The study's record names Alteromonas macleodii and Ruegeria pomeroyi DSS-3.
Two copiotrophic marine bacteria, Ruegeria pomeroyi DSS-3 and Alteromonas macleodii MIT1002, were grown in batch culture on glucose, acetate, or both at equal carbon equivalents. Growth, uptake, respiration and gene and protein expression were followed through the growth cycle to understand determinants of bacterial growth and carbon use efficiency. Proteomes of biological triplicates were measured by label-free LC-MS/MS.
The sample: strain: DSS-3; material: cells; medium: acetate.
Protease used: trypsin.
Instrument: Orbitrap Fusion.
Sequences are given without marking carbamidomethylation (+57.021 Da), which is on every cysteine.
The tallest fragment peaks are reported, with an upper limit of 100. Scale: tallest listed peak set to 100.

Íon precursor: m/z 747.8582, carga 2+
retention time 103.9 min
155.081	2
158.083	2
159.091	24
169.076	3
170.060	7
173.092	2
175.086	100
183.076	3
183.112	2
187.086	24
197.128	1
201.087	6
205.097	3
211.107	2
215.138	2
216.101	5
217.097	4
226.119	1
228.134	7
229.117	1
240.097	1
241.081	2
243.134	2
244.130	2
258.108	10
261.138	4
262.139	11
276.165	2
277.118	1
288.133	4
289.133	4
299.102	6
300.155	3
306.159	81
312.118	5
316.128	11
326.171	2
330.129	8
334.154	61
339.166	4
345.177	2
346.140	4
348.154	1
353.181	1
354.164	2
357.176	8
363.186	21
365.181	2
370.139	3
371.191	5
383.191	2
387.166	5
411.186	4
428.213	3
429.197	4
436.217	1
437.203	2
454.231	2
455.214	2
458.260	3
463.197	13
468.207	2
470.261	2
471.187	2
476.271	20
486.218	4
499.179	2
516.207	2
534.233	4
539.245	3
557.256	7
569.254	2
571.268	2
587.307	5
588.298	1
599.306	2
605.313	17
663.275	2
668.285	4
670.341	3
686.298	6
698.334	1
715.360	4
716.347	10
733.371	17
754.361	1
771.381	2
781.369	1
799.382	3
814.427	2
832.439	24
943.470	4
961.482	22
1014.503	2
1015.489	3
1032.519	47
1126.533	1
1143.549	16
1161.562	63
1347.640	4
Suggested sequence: FWEAEVQELTDK
Confidence: 0.99
Molecular formula: C68H99N15O23
Calculated mass: 1493.7038 Da
Error: -1.3 ppm
Explained intensity: 71%
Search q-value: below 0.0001
Protein match: Ribosome-recycling factor (frr, Q5LSV2)
Residues: 157-168
Species: Ruegeria pomeroyi
Neutral mass: 1493.702 Da
Identified fragments: a2+ at 306.16, y10+ at 1161.56, b2+ at 334.15, y9+ at 1032.52, immonium W at 159.09, y7+ at 832.44, y8+ at 961.48, y3+ at 363.19, y4+ at 476.27, y6+ at 733.37, y5+ at 605.31, y10-H2O+ at 1143.55, b3+ at 463.20, int(WE) at 316.13, y2+ at 262.14, y6-NH3+ at 716.35, int(QE) at 258.11, int(EVQ) at 357.18, int(EAE) at 330.13, int(VQ) at 228.13, int(EA) at 201.09, int(QEL) at 371.19, int(WEA) at 387.17, int(EAE-H2O) at 312.12, y5-H2O+ at 587.31, int(EAEV) at 429.20, b4+ at 534.23, y6-H2O+ at 715.36, int(WE-CO) at 288.13, y11+ at 1347.64, int(EVQE) at 486.22, y8-H2O+ at 943.47, int(EVQ-H2O) at 339.17, int(AEV) at 300.16, int(AEVQ) at 428.21, y9-NH3+ at 1015.49, int(EA-H2O) at 183.08, y4-H2O+ at 458.26, y9-H2O+ at 1014.50, b5+ at 663.28, int(LT) at 215.14, int(WEAE) at 516.21, int(EA-CO) at 173.09, int(EL) at 243.13, int(EV-H2O) at 211.11, int(VQEL) at 470.26, y2-H2O+ at 244.13, y7-H2O+ at 814.43, y3-H2O+ at 345.18, int(QEL-H2O) at 353.18, int(EV) at 229.12, int(LT-H2O) at 197.13, int(QE-H2O) at 240.10